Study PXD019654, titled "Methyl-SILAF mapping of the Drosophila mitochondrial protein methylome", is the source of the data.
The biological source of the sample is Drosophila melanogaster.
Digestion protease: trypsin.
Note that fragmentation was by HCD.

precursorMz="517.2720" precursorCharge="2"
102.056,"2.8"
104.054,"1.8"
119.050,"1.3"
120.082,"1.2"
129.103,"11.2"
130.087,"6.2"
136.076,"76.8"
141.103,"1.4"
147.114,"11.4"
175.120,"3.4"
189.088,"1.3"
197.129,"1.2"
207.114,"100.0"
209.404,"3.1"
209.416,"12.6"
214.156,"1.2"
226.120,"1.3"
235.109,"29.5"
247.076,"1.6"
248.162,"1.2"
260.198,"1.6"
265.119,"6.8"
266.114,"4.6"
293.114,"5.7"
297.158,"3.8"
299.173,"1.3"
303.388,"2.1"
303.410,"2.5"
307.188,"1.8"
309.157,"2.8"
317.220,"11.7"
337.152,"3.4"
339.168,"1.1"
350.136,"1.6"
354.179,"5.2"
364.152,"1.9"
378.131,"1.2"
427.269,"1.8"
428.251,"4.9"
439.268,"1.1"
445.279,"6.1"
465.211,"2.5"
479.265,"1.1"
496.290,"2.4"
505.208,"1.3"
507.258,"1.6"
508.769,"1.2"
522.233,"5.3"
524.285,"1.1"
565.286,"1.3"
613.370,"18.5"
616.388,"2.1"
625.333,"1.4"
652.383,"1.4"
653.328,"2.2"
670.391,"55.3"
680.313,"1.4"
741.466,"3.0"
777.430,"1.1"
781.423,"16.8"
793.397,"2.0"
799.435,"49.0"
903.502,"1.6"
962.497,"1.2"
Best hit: AYEGPAQGIK
Reliability: confident, 99%
Modified residues: none
Share of listed intensity explained: 84%
Bond coverage: 8 of 9
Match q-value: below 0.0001
From protein: GEO07753p1 (Dmel\CG11151, Q9VY92)
Location: 53-62
Peak labels: [(207.114, "a2"), (136.076, "imm(Y)"), (670.391, "y7"), (799.435, "y8"), (235.109, "b2"), (613.370, "y6"), (781.423, "y8-H2O"), (317.220, "y3"), (147.114, "y1"), (129.103, "y1-H2O"), (265.119, "int(YE-CO)"), (130.087, "y1-NH3"), (445.279, "y4"), (293.114, "int(YE)"), (354.179, "int(GPAQ)"), (428.251, "y4-NH3"), (297.158, "int(PAQ)"), (102.056, "imm(E)"), (364.152, "b3"), (307.188, "y6++"), (427.269, "y4-H2O"), (260.198, "y2"), (350.136, "int(YEG)"), (226.120, "int(GPA)"), (299.173, "int(QGI)"), (962.497, "y9")]